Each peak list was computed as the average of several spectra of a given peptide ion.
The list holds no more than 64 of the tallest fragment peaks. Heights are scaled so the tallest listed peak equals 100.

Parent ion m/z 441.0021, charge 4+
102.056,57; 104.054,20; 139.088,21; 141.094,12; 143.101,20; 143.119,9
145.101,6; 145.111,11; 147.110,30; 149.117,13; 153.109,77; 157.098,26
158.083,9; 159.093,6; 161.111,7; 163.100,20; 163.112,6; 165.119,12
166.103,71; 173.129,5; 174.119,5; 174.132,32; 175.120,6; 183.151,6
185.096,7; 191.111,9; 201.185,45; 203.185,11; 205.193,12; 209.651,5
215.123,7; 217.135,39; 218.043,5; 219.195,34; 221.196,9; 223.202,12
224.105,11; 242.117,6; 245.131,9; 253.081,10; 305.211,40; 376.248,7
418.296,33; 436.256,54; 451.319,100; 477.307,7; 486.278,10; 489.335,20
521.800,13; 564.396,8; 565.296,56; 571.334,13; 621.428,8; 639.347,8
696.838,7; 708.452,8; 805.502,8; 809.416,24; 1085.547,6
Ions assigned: y1 +K[iTRAQ8plex] (451.319), y2 +L (564.396), y3 +G (621.428), y4 +S (708.452), y5 +P (805.502), b1 +[iTRAQ8plex]-M (436.256), b2 +E (565.296), b4 +PF (809.416), int. PSG-18 (224.105), int. PSG (242.117), imm. E (102.056), imm. M (104.054), tag ion (305.211)
Proposed sequence: [iTRAQ8plex]-MEPFFPSGLK[iTRAQ8plex]
Match confidence: firm
Not ruled out: none found
Formula: C69[13C]14H129N17[15N]2O20S
Monoisotopic mass: 1759.9792 Da
Explained intensity: 35%
Cleavages seen: 8 of 9
Species: Escherichia coli
Residues the ladder does not order: P3-F4

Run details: The specimen is from Escherichia coli. The method of fragmentation was HCD.